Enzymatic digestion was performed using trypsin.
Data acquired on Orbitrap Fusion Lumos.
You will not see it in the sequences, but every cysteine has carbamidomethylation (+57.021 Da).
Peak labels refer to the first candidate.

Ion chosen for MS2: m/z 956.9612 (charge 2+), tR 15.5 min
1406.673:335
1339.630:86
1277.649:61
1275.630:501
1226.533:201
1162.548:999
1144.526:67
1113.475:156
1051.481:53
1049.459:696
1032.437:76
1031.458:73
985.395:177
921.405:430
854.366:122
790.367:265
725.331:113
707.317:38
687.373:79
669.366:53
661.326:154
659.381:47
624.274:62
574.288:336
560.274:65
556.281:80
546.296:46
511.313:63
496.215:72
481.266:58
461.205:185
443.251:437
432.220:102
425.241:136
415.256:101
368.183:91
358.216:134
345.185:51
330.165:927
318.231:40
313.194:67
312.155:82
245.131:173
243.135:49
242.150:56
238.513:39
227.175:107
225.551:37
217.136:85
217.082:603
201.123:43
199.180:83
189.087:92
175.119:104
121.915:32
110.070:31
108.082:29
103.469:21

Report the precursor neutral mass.
1911.908 Da; that is (m/z − 1.00728) times 2.

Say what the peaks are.
y1+ +R: 175.119
y4+ +SSM[Oxidation]: 496.215
y5+ +Q: 624.274
y6+ +T: 725.331
y7+ +E: 854.366
y8+ +M: 985.395
y9+ +Q: 1113.475
y10+ +I: 1226.533
y11+ +I: 1339.630
b2+ +SE: 217.082
b3+ +L: 330.165
b4+ +L: 443.251
b5+ +M: 574.288
b6+ +I: 687.373
y3-CH4SO+: 345.185
y4-CH4SO+: 432.220
y5-CH4SO+: 560.274
y6-CH4SO+: 661.326
y6-H2O+: 707.317
y7-CH4SO+: 790.367
y8-CH4SO+: 921.405
y9-CH4SO+: 1049.459
y10-CH4SO+: 1162.548
y11-CH4SO+: 1275.630
y12-CH4SO+: 1406.673
b3-H2O+: 312.155
b4-H2O+: 425.241
b5-H2O+: 556.281
b6-H2O+: 669.366
a2+: 189.087
a4+: 415.256
a5+: 546.296
a6+: 659.381
internal-LL-CO: 199.180
internal-LM-CO: 217.136
internal-LL: 227.175
internal-IQ: 242.150
internal-EL: 243.135
internal-LM: 245.131
internal-LLM: 358.216

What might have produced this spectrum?
SELLMIIQMETQSSM[Oxidation]R [0.99]

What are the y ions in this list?
y1, y4, y5, y6, y7, y8, y9, y10 and y11.